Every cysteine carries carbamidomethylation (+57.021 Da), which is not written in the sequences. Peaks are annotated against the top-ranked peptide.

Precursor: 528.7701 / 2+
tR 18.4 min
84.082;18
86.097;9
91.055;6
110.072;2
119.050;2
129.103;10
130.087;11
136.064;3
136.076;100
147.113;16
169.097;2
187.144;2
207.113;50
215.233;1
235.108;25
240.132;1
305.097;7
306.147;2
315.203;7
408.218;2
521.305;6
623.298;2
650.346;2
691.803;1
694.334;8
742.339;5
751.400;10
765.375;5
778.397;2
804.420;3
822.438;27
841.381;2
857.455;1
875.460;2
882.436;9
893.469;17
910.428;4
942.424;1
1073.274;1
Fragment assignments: no assignments
Proposed peptide: unidentified
Precursor neutral mass: 1055.526 Da

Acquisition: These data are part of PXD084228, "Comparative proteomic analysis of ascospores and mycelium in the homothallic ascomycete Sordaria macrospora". Source organism: Sordaria macrospora. Sample details: genotype: wild type; medium: SWG medium. The protease here was trypsin. Fragment spectra were generated by HCD and measured on Q Exactive HF.